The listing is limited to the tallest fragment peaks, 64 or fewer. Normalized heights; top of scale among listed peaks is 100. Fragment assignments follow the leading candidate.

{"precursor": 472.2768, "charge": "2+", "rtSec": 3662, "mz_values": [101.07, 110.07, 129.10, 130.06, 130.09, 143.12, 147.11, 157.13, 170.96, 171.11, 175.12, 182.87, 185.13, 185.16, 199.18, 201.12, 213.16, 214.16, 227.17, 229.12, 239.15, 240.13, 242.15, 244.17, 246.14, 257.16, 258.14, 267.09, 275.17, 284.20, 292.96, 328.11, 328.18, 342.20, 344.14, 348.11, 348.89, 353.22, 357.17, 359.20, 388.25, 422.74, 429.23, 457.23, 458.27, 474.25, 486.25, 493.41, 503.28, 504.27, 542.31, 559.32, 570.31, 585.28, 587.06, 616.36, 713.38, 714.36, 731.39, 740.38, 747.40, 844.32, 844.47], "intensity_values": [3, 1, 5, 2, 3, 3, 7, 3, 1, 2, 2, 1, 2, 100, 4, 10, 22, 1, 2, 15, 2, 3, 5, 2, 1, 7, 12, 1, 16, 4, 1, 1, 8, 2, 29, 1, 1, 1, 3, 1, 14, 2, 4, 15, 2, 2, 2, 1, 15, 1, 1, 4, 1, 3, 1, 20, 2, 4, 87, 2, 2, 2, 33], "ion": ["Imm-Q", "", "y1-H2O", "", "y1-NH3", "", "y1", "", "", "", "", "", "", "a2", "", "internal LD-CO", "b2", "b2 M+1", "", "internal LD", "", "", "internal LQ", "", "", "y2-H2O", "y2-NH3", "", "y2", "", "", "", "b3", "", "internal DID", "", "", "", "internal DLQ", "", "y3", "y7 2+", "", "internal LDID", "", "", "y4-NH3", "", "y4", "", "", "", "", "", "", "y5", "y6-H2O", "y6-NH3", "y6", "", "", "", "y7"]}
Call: VLDIDLQK
Certainty: 0.99
Mass error: +0.5 ppm | Share of listed intensity explained: 86% | Bonds covered: 7 of 7 | Observed mass: 942.539 Da | Order taken from the database: none

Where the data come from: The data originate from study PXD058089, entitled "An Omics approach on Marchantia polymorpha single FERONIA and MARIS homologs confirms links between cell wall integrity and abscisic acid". Derived from Marchantia polymorpha. Experimental condition: run type: fraction series; material: thallus with rhizoids; pooled conditions: Tak-1, Tak-2, Mpfer-1, Mpmri-1; extract: strong cation exchange fractionation; fraction: SCX fraction 5. Proteins were subjected to digestion with trypsin. Mass spectrometer Q Exactive Plus, fragmentation HCD.